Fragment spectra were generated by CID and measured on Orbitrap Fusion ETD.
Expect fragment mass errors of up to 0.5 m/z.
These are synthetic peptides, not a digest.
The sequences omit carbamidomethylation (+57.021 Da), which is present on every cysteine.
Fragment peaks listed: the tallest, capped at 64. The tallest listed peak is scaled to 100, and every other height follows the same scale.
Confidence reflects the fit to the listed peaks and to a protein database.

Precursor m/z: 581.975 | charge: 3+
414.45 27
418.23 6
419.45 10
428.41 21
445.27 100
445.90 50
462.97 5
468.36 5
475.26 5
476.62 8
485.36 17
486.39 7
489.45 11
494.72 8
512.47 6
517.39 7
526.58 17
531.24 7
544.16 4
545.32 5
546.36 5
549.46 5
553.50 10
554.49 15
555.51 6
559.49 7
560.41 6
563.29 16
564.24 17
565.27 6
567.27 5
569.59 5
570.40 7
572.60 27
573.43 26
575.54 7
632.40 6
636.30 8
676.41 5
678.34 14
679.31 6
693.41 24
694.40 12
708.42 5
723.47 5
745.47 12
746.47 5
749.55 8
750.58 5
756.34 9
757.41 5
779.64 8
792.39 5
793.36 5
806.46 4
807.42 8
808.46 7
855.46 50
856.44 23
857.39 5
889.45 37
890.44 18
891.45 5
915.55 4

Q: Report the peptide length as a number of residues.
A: It contains 14 residues.

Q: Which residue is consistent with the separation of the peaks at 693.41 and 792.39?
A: Subtraction gives 98.98, which matches the residue mass of valine (V) (99.07).

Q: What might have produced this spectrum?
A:
* VFKM(+15.99)SFVPVGFWQR, probability 0.99

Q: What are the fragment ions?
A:
y4+: 636.30
y5+: 693.41
y6+: 792.39
y7+: 889.45
y7++: 445.27
b6+: 756.34
b7+: 855.46
b7++: 428.41
b9++: 526.58
b7-H2O++: 419.45
y5+ iso1: 694.40
b6+ iso1: 757.41
b7+ iso1: 856.44
y7+ iso1: 890.44

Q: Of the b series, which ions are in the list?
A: b6, b7 and b9.

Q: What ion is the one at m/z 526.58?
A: m/z 526.58, ion b9++, the first 9 residues (VFKMSFVPV), charge 2+.